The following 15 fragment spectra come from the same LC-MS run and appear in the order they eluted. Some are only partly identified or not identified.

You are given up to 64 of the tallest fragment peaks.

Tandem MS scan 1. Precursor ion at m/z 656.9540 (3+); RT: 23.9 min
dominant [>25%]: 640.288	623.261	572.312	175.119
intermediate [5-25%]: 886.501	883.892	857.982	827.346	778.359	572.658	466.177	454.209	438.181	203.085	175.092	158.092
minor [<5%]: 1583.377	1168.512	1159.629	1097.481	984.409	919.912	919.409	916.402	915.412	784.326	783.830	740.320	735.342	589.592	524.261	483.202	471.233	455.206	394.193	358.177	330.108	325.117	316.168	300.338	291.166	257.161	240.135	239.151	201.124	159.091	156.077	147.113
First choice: MALSSSHSSEGRS(+79.97)PPSSGK - fair, 75%; alternatively MALSSSHSS(+79.97)EGRSPPSSGK - speculative, 10%; alternatively another sequence or form - speculative, 15%
Too few site-determining ions to place the modification firmly.
Matched peaks, taking the likeliest candidate:
y1 147.113
a2 175.092
b2 203.085
y3 291.166
b3 316.168
y6 572.312
y17 3+ 589.592
y14 2+ 740.320
y16-H3PO4 2+ 778.359
y15 2+ 783.830
y15 2+ isotope 784.326
y16 2+ 827.346
y17 2+ 883.892
y18 2+ 919.409
y18 2+ isotope 919.912
y11 1168.512

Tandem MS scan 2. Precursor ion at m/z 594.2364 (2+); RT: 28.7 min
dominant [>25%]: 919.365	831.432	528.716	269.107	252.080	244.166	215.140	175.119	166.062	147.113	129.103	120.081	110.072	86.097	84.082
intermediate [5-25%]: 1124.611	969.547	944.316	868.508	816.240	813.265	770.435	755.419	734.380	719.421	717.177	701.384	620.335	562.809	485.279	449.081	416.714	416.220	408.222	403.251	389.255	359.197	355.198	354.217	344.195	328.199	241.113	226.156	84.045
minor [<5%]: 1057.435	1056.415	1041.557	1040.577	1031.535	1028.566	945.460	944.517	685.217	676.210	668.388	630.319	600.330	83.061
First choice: M(+15.99)HCCD(-18.01)EVQPK - fair, 65%; alternatively MH(+15.99)CCD(-18.01)EVQPK - speculative, 15%; alternatively M(+15.99)HCCDE(-18.01)VQPK - speculative, 5%; alternatively another sequence or form - speculative, 15%
Too few site-determining ions to place the modification firmly.
Matched peaks, taking the likeliest candidate:
imm E-H2O 84.045
imm K-NH3 84.082
imm H 110.072
y1-H2O 129.103
y1 147.113
y2-H2O 226.156
y2 244.166
y3-NH3 355.198
y5 600.330
b6 717.177
b7 816.240
b8 944.316

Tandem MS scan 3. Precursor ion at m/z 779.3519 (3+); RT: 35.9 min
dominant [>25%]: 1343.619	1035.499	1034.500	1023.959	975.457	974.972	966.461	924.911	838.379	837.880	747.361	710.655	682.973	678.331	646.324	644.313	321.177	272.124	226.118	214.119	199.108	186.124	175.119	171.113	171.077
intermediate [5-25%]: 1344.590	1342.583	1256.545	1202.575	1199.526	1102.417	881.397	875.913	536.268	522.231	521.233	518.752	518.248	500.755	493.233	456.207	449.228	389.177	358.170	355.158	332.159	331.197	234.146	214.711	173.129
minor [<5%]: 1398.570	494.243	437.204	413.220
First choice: STTPTSSPFRATSTS(+79.97)PNSQSSK - tentative, 55%; alternatively STTPTSSPFRATS(+79.97)TSPNSQSSK - speculative, 20%; alternatively STTPTSSPFRATST(+79.97)SPNSQSSK - speculative, 5%; alternatively STTPTSSPFRAT(+79.97)STSPNSQSSK - speculative, 5%
Too few site-determining ions to place the modification firmly.
Matched peaks, taking the likeliest candidate:
b2-H2O 171.077
y2 234.146
b3-H2O 272.124
y3 321.177
internal SPF 332.159
y4 449.228
y5 536.268
y19 3+ 682.973
y7 747.361
y15 2+ 837.880
y15 2+ isotope 838.379
y17-H3PO4 2+ 875.913
y16 2+ 881.397
y17 2+ 924.911
y19-H3PO4 2+ 974.972
y19 2+ 1023.959

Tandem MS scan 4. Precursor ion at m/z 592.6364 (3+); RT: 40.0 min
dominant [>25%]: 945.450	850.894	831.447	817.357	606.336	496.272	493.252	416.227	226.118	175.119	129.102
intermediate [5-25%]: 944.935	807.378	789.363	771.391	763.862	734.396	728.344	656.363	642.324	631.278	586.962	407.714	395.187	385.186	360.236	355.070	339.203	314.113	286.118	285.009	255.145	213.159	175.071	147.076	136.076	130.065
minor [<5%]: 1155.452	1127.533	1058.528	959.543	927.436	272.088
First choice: SSN(+0.98)GRQWKPQLGFNR - good, 85%; alternatively SSNGRQ(+0.98)WKPQLGFNR - speculative, 10%
Too few site-determining ions to place the modification firmly.
Matched peaks, taking the likeliest candidate:
a2 147.076
b2 175.071
y1 175.119
internal PQ 226.118
b3-H2O 272.088
internal PQL 339.203
y7-NH3 2+ 407.714
y7 2+ 416.227
y4 493.252
y12 3+ 496.272
p-NH3 3+ 586.962
y5 606.336
b6 631.278
b11 2+ 642.324
y6 734.396
a7 789.363
b7 817.357
y7 831.447
b8-H2O 927.436
b8 945.450
y8 959.543

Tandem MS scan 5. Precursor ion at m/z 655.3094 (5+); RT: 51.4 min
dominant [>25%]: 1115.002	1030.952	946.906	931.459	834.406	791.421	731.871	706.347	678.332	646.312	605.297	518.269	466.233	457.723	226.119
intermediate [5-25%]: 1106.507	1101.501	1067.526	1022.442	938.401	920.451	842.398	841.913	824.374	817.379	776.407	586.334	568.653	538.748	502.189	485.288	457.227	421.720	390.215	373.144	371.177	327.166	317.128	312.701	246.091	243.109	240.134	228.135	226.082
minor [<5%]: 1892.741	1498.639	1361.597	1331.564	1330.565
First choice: no peptide assigned

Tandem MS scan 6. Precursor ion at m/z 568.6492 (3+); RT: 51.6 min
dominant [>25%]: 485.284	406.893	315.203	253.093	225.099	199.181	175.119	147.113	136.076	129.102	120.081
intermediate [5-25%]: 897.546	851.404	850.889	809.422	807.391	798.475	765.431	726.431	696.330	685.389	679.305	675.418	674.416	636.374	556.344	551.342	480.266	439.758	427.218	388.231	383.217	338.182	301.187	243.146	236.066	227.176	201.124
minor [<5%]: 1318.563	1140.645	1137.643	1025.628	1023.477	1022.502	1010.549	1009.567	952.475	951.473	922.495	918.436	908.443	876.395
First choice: DHPTLDKVLELQPAK - firm, 99%
Matched peaks:
y1-H2O 129.102
y1 147.113
y2-NH3 201.124
a2 225.099
b2 253.093
y3 315.203
internal PTLD 427.218
y5 556.344
b6 679.305
y6 685.389
y13 2+ 726.431
y7 798.475
b7 807.391
y8 897.546
y9 1025.628
y10 1140.645

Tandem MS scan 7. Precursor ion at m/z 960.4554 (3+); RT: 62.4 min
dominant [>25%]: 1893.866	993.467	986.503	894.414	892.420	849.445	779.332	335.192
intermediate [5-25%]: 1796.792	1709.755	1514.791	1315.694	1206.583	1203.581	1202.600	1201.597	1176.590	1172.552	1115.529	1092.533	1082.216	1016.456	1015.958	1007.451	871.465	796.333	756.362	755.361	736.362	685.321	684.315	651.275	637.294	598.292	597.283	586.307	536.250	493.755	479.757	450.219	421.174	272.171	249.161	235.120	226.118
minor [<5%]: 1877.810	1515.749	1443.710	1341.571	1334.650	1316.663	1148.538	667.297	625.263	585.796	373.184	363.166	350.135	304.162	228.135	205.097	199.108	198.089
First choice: TRDYTVLHP(+15.99)SCLS(-18.01)VCNVTIQDTMER - tentative, 40%; alternatively another sequence or form - tentative, 60%
Matched peaks:
y2 304.162
b3 373.184
b8 2+ 493.755
b4 536.250
b5 637.294
y5 651.275
b6 736.362
y6 779.332
b7 849.445
y7 892.420
b16 2+ 894.414
b8 986.503
y8 993.467
y18-NH3 2+ 1007.451
y18 2+ 1015.958
y18 2+ isotope 1016.456
y9 1092.533
b21 2+ 1172.552
y10 1206.583
y17 1893.866

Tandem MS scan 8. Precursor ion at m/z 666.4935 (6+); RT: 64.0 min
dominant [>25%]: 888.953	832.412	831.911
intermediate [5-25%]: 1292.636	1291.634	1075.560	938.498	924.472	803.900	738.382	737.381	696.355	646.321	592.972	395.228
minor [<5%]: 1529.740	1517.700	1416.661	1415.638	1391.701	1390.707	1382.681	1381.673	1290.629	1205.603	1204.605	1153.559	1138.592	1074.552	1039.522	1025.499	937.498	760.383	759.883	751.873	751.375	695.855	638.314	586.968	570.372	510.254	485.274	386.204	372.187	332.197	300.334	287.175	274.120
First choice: CSNPLDTSVKEKISMFCHVEPEQVICVHDVSSIYR with an M+1 precursor - tentative, 60%; alternatively another sequence or form - tentative, 40%
Matched peaks:
y11 2+ 646.321
y12 2+ 695.855
y12 2+ isotope 696.355
y13-NH3 2+ 751.375
b14 2+ 751.873
y13 2+ 759.883
y13 2+ isotope 760.383
y11 1291.634
y11 isotope 1292.636
y12 1390.707
y12 isotope 1391.701
y26-H2O 2+ 1529.740

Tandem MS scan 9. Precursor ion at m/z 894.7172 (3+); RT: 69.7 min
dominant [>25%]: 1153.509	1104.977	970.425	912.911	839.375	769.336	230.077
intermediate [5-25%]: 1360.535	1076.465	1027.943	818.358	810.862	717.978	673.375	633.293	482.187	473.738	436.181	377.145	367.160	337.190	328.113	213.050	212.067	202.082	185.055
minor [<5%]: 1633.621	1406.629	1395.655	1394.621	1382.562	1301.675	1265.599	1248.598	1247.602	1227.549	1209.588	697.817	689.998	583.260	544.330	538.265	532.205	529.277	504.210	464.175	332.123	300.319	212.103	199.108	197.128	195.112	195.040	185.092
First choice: DNFPGPDDFGPEEGFDASDEAAR(+14.02)GR - fair, 75%; alternatively DNFPGPDDFGPEEGFDASDEAARGR(+14.02) - speculative, 5%; alternatively another sequence or form - speculative, 20%
Too few site-determining ions to place the modification firmly.
Matched peaks, taking the likeliest candidate:
a2 202.082
b2-H2O 212.067
b2-NH3 213.050
b2 230.077
internal PDD 328.113
y6 2+ 337.190
internal PGPD 367.160
b3 377.145
y9 2+ 473.738
internal PGPDD 482.187
internal PDDFG 532.205
y5 544.330
y12 2+ 633.293
y6 673.375
y13 2+ 697.817
y22 3+ 769.336
y15 2+ 810.862
y23 3+ 818.358
y16 2+ 839.375
y17 2+ 912.911
y18 2+ 970.425
y19 2+ 1027.943
y20 2+ 1076.465
y21 2+ 1104.977
y22 2+ 1153.509
y13 1394.621

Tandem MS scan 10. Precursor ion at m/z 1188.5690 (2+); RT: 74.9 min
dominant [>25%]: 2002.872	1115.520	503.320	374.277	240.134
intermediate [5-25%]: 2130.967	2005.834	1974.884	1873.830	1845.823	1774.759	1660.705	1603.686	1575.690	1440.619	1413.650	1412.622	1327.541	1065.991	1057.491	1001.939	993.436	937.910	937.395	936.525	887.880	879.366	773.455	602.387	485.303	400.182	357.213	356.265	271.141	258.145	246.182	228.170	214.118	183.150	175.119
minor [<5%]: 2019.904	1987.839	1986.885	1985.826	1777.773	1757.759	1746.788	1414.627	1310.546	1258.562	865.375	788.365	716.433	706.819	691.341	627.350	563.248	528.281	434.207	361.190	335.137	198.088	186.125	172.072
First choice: M(+15.99)NCD(-18.01)RVFNVFCLYGNVEKVK - speculative, 35%; alternatively another sequence or form - fair, 65%
Matched peaks:
internal GN 172.072
internal NV-CO 186.125
b2-CH4SO 198.088
internal NV 214.118
y2-H2O 228.170
internal EK-H2O 240.134
y2 246.182
internal EK 258.145
internal GNV 271.141
internal YGN 335.137
y3-H2O 356.265
internal VEK 357.213
internal VFN 361.190
y3 374.277
internal GNVE 400.182
internal YGNV 434.207
y4-H2O 485.303
y4 503.320
y5 602.387
y6 716.433
y7 773.455
b15-NH3 2+ 879.366
b15 2+ 887.880
y8 936.525
b17-NH3 2+ 993.436
b17 2+ 1001.939
b18 2+ 1065.991
b19 2+ 1115.520
b11 1327.541
b12 1440.619
a13 1575.690
b13 1603.686
b14 1660.705
b15 1774.759
a16 1845.823
b16 1873.830
a17 1974.884
b17-NH3 1985.826
b17 2002.872
b18 2130.967

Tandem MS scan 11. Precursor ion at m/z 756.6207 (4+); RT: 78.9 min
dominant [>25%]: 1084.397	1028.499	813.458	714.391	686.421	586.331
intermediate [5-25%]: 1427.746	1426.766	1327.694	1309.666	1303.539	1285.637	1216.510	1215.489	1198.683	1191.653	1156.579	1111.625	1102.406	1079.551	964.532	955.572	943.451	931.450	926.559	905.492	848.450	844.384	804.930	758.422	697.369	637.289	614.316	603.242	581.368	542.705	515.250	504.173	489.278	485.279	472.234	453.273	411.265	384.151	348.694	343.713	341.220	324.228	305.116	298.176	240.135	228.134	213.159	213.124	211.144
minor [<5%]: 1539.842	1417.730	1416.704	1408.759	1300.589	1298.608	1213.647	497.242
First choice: S(-18.01)VAHM(+15.99)CVECGSLLSPLLEKPPPSWSAMR - speculative, 20%; alternatively SVAHM(+15.99)CVE(-18.01)CGSLLSPLLEKPPPSWSAMR - speculative, 10%; alternatively SVAHM(+15.99)CVECGS(-18.01)LLSPLLEKPPPSWSAMR - speculative, 10%; alternatively another sequence or form - tentative, 60%
Too few site-determining ions to place the modification firmly.
Matched peaks, taking the likeliest candidate:
b3 240.135
internal LSP 298.176
b6-H2O 2+ 305.116
internal PLL 324.228
internal PLLE 453.273
b11-H2O 2+ 542.705
internal PLLEK 581.368
y14 2+ 804.930
y15 2+ 848.450
y8 931.450
y9 1028.499
b11-H2O 1084.397
b11 1102.406
y10 1156.579
b12 1215.489
y11 1285.637

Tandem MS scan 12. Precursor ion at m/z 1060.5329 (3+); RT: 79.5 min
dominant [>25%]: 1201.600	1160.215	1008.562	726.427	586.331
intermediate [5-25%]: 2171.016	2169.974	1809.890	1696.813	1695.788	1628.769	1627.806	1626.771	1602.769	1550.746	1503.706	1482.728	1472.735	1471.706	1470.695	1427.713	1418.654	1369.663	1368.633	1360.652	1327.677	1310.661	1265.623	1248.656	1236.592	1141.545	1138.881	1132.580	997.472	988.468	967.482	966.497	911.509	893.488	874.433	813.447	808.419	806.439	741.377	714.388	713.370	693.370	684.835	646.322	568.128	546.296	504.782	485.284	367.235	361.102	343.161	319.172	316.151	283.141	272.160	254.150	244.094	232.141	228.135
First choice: VNEDTMELIRGPDGVCIPCQPGQPGQLVGR with an M+1 precursor - good, 90%
Matched peaks:
y2 232.141
internal QPG 283.141
b3 343.161
y10 2+ 504.782
y7 726.427
y9 911.509
y10 1008.562
b10 1201.600
y25 2+ 1310.661
b13 1470.695
b13 isotope 1471.706
b15 1626.771
b20 2171.016

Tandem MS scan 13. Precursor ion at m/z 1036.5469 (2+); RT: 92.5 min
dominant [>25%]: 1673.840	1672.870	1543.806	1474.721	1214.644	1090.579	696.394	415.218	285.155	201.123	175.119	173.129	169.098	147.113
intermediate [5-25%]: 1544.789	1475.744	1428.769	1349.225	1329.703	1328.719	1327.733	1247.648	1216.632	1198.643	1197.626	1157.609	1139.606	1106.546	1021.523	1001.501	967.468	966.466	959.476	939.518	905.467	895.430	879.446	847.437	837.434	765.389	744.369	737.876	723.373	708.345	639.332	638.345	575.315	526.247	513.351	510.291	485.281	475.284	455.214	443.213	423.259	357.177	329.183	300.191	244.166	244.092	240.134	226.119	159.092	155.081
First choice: TVVDIDTIGTFNVSSVLYK with an M+1 precursor - good, 90%
Matched peaks:
y1 147.113
a2 173.129
b2 201.123
b3 300.191
b4 415.218
y3 423.259
internal VDID 443.213
b5-H2O 510.291
y6 696.394
b7 744.369
y10-H2O 1139.606
y10 1157.609
y11-NH3 1197.626
y11 1214.644
y12 1327.733
y13 1428.769
y14 1543.806

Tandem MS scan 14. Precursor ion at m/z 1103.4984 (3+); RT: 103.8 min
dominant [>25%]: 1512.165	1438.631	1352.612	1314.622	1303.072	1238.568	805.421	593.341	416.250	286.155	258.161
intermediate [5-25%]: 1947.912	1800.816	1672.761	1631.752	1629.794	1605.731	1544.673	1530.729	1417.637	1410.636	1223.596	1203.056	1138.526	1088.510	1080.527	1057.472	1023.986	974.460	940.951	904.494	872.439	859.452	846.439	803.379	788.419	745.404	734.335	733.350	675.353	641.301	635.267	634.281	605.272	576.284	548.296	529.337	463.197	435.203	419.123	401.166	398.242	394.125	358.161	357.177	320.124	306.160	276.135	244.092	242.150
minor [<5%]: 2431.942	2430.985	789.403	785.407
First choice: VWFGDVEAETMYRCGE(-18.01)SM(+15.99)LCVVPDISAFR - speculative, 15%; alternatively VWFGDVEAETMYRCGES(-18.01)M(+15.99)LCVVPDISAFR - speculative, 15%; alternatively another sequence or form - fair, 70%
Too few site-determining ions to place the modification firmly.
Matched peaks, taking the likeliest candidate:
a2 258.161
b2 286.155
internal FGD 320.124
internal GDVE 401.166
y5 593.341
b5 605.272
y7 805.421
y8 904.494
y17 2+ 940.951
y20 2+ 1138.526
y21 2+ 1203.056
y22 2+ 1238.568
y23 2+ 1303.072
y24 2+ 1352.612
y26 2+ 1438.631
y27 2+ 1512.165

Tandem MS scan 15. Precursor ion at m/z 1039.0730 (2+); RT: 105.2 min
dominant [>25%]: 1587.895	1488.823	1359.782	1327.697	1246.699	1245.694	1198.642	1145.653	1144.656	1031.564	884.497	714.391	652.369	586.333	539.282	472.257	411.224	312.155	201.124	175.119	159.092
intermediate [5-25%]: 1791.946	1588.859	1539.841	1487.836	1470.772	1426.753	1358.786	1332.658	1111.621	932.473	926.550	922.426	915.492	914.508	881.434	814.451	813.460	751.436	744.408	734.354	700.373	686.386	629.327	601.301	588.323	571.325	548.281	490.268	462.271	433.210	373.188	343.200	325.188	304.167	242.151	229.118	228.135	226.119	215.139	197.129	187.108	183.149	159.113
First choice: unknown

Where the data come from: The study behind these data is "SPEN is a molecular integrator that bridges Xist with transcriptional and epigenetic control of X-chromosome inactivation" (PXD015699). Source species: Mus musculus. Experimental condition: material: nuclear extract; extract: GFP-trap immunoprecipitate. Digestion was done with trypsin. Which instrument and fragmentation? Q Exactive HF-X and HCD.